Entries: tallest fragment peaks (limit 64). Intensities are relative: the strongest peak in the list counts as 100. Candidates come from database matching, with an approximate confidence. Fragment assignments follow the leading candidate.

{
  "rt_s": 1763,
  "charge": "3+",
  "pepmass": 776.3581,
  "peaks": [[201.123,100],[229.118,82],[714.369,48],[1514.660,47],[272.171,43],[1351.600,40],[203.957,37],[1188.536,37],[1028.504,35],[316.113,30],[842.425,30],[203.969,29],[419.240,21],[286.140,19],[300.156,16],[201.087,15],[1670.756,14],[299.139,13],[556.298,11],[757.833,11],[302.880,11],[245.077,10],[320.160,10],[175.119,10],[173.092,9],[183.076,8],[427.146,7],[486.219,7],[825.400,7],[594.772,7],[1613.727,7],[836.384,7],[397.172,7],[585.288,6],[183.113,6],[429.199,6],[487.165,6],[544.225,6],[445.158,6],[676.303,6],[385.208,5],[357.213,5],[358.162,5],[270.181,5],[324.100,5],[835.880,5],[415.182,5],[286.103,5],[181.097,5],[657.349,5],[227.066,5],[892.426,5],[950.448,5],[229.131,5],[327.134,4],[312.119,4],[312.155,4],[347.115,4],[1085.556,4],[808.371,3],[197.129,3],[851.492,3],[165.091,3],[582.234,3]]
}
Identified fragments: 175.12 y(1) +R; 714.37 y(6); 842.43 y(7) +Q; 1188.54 y(10) +CWG; 594.77 y(10)²⁺; 1351.60 y(11) +Y; 676.30 y(11)²⁺; 1514.66 y(12) +Y; 757.83 y(12)²⁺; 1613.73 y(13) +V; 1670.76 y(14) +G; 835.88 y(14)²⁺; 892.43 y(15)²⁺ +L; 229.12 b(2) +VE; 300.16 b(3) +A; 429.20 b(4) +E; 544.23 b(5) +D; 825.40 y(7)-NH3; 201.12 a(2); 173.09 int EA-CO; 183.08 int EA-H2O; 201.09 int EA; 227.07 int ED-H2O; 245.08 int ED; 270.18 int LGV; 286.14 int DLG; 299.14 int YY-CO; 316.11 int AED; 320.16 int GVY; 327.13 int YY; 347.12 int CWG; 358.16 int EDL; 385.21 int DLGV; 415.18 int EDLG; 445.16 int EAED; 836.38 y(14)²⁺+i
Candidate sequences: {"VEAEDLGVYYCWGQTHFPGR": 0.45, "VEAEDLGVYYCWQGTHFPGR": 0.25, "something else": 0.30}
The peaks leave doubt about the order of one residue pair.
Neutral mass: 2326.052 Da

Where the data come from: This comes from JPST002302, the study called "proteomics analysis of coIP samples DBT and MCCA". Organism(s): Mus musculus. Sample details: genotype: wild type; treatment: IgG control pull-down. enzyme=trypsin. Precursors were fragmented using HCD; instrument: Q Exactive.